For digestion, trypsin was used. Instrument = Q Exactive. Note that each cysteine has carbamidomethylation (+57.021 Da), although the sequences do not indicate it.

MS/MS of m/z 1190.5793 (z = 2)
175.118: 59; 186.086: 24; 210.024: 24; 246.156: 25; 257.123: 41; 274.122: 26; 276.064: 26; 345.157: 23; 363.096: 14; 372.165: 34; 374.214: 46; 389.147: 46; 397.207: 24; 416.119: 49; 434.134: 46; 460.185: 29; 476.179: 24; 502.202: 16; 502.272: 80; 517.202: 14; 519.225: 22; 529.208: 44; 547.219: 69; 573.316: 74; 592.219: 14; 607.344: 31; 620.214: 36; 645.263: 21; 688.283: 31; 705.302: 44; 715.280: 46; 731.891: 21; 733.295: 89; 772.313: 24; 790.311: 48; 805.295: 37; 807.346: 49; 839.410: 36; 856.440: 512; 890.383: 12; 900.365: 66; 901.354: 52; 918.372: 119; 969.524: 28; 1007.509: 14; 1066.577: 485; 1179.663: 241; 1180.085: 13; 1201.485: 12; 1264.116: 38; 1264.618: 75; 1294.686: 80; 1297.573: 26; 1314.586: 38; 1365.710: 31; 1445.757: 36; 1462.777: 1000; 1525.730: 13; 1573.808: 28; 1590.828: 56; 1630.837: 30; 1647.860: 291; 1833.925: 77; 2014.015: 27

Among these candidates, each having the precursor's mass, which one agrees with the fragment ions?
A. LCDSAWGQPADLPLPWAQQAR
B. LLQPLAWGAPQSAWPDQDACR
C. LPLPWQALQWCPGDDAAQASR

The answer is A, LCDSAWGQPADLPLPWAQQAR.

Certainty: 0.99
Fragment matches:
175.118	y1
186.086	int. GQ
246.156	y2
257.123	int. QQ
274.122	b2
276.064	int. CD
345.157	int. SAW
363.096	int. CDS
372.165	int. WGQ
374.214	y3
389.147	b3
397.207	int. PADL
434.134	int. CDSA
460.185	int. DSAW
476.179	b4
502.272	y4
519.225	a5
529.208	b5-H2O
547.219	b5
573.316	y5
607.344	int. PADLPL
705.302	a6
715.280	b6-H2O
731.891	y13++
733.295	b6
772.313	b7-H2O
790.311	b7
839.410	y7-NH3
856.440	y7
890.383	a8
900.365	b8-H2O
901.354	b8-NH3
918.372	b8
969.524	y8
1066.577	y9
1179.663	y10
1201.485	b11
1294.686	y11
1314.586	b12
1365.710	y12
1445.757	y13-NH3
1462.777	y13
1573.808	y14-NH3
1590.828	y14
1630.837	y15-NH3
1647.860	y15
1833.925	y16